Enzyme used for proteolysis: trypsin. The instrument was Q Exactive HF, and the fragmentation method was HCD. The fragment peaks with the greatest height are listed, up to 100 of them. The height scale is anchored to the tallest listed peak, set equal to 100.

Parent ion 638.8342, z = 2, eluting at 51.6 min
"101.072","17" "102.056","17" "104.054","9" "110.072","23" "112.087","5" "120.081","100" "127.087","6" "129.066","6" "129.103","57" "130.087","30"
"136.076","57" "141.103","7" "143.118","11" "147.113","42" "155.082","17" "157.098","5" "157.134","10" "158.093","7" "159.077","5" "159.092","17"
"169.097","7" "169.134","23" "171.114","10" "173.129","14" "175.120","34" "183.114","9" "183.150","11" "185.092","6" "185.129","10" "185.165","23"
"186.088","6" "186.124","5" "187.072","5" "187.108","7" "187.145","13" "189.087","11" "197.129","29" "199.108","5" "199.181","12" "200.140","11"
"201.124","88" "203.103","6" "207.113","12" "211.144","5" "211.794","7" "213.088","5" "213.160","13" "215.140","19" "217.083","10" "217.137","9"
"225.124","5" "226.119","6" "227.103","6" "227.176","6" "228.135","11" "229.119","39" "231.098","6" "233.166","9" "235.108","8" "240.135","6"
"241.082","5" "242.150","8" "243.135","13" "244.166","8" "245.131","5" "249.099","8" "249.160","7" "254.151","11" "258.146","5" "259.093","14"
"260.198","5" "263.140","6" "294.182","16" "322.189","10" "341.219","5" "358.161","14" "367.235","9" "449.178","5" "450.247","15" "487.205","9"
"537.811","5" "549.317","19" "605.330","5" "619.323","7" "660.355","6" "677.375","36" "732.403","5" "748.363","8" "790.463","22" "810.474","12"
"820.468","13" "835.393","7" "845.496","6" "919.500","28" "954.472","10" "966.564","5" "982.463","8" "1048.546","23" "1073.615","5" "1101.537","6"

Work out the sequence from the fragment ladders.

With m/z 638.8342 and charge 2+, the precursor has a neutral mass of 1275.654 Da.

With water plus a proton (19.018) as the starting point, the y ladder from the C-terminus reads:
y1 175.120: +156.102 = R
y2 322.189: +147.069 = F
y3 450.247: +128.058 = Q
y4 549.317: +99.070 = V
y5 677.375: +128.058 = Q
y6 790.463: +113.088 = L/I
y7 919.500: +129.037 = E
y8 1048.546: +129.046 = E
From the last y ion to the intact peptide (MH+): 228.12 = a mass that would fit D + L/I, or E + V

Here is the b series, read from the N-terminus and starting from a proton (1.007):
b2 229.119: +228.112 = a mass that would fit D + L/I, or E + V, or M + P
b3 358.161: +129.042 = E
b4 487.205: +129.044 = E

These steps get as far as [228.112]EELQVQFR, leaving the gaps open. Leu and Ile weigh the same, so both are written L.

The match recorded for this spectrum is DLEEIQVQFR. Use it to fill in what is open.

228.112 = DL (calculated 228.111)
Total: 1275.646 Da calculated, 1275.654 Da from the precursor.

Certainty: confident
Peaks accounted for:
* 101.072 = immonium Q
* 102.056 = immonium E
* 112.087 = immonium R-NH3
* 120.081 = immonium F
* 158.093 = y1-NH3
* 175.120 = y1
* 201.124 = a2
* 229.119 = b2
* 322.189 = y2
* 341.219 = int IQV
* 358.161 = b3
* 450.247 = y3
* 487.205 = b4
* 549.317 = y4
* 660.355 = y5-NH3
* 677.375 = y5
* 790.463 = y6
* 919.500 = y7
* 1048.546 = y8